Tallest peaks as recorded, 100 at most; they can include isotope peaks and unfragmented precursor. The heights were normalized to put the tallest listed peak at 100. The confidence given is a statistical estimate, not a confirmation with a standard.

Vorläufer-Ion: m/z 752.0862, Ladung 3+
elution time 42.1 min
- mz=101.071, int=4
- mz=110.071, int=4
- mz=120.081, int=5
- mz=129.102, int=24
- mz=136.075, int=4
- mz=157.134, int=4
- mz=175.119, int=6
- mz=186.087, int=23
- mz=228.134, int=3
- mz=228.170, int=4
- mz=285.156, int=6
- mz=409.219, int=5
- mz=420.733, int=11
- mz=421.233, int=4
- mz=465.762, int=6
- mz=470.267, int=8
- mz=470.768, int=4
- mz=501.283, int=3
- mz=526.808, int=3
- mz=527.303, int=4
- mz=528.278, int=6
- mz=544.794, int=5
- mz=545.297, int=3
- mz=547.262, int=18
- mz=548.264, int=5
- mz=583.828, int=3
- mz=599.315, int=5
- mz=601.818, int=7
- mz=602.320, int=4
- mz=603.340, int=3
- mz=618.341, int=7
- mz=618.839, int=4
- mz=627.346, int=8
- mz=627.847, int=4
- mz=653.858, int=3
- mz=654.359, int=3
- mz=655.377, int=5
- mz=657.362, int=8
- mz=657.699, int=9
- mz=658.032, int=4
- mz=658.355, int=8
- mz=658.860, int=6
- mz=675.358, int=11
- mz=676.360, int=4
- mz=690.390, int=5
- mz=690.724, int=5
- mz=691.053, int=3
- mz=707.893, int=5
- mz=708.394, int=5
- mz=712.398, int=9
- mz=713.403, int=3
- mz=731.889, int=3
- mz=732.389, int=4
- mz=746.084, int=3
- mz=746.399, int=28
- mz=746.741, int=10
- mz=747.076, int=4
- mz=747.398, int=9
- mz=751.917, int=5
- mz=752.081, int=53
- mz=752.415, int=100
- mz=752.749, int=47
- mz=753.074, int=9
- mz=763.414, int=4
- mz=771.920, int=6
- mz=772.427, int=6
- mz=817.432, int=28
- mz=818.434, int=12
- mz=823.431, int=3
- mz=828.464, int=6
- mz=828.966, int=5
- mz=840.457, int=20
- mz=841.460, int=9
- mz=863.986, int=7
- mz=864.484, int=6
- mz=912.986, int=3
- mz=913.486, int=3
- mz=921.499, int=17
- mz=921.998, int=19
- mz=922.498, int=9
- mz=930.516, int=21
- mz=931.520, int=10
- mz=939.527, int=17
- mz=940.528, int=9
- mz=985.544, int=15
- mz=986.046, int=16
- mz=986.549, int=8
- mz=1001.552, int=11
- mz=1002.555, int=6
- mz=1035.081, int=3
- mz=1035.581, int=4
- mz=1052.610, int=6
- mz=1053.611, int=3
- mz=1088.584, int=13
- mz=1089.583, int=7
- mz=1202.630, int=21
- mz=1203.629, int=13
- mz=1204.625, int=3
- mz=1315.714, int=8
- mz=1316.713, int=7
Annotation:
mz,ion
101.071,imm(Q)
175.119,y1
186.087,b2
228.134,int. QV
228.170,int. VK
285.156,b3
409.219,y7++
420.733,b8++
421.233,b8++ 13C
465.762,y8++
470.267,b9++
470.768,b9++ 13C
501.283,y9++
526.808,b10++
528.278,b5
544.794,y10++
545.297,y10++ 13C
547.262,y4
548.264,y4 13C
583.828,b11++
599.315,b6
601.818,y11++
602.320,y11++ 13C
618.341,b12-H2O++
618.839,b12-H2O++ 13C
627.346,b12++
627.847,b12++ 13C
653.858,b13-H2O++
654.359,b13-H2O++ 13C
657.362,y18+++
657.699,y18+++ 13C
658.032,y18+++ 13C2
658.355,y12++
658.860,y12++ 13C
675.358,y5
676.360,y5 13C
690.390,y19+++
690.724,y19+++ 13C
691.053,y19+++ 13C2
707.893,y13++
708.394,y13++ 13C
712.398,b7
713.403,b7 13C
746.084,precursor-H2O+++
746.399,y6
747.398,y6 13C
752.081,precursor+++
752.415,precursor+++ 13C
752.749,precursor+++ 13C2
763.414,y14-NH3++
771.920,y14++
772.427,y14++ 13C
817.432,y7
818.434,y7 13C
823.431,b8-NH3
828.464,y15++
828.966,y15++ 13C
840.457,b8
841.460,b8 13C
863.986,y16++
864.484,y16++ 13C
912.986,y17-NH3++
913.486,y8-NH3
921.499,y17++
921.998,y17++ 13C
922.498,y17++ 13C2
930.516,y8
931.520,y8 13C
939.527,b9
940.528,b9 13C
985.544,y18++
986.046,y18++ 13C
986.549,y18++ 13C2
1001.552,y9
1002.555,y9 13C
1035.081,y19++
1035.581,b10-NH3
1052.610,b10
1053.611,b10 13C
1088.584,y10
1089.583,y10 13C
1202.630,y11
1203.629,y11 13C
1204.625,y11 13C2
1315.714,y12
1316.713,y12 13C
Possible sequences: {"ANVKDALQVLNSALAAKGWER": 0.99}
Calculated mass: 2253.2230 Da; Bond coverage: 17 of 20; Organism: Akkermansia muciniphila

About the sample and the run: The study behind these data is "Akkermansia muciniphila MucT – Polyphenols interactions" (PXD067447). Origin (species): Akkermansia muciniphila ATCC BAA-835. Experimental condition: strain: MucT (ATCC BAA-835); material: cells; medium: basal medium; treatment: vehicle control; time: 21 h. The digest was prepared with trypsin. The fragmentation method was HCD, and the measurements were made on Orbitrap Exploris 480.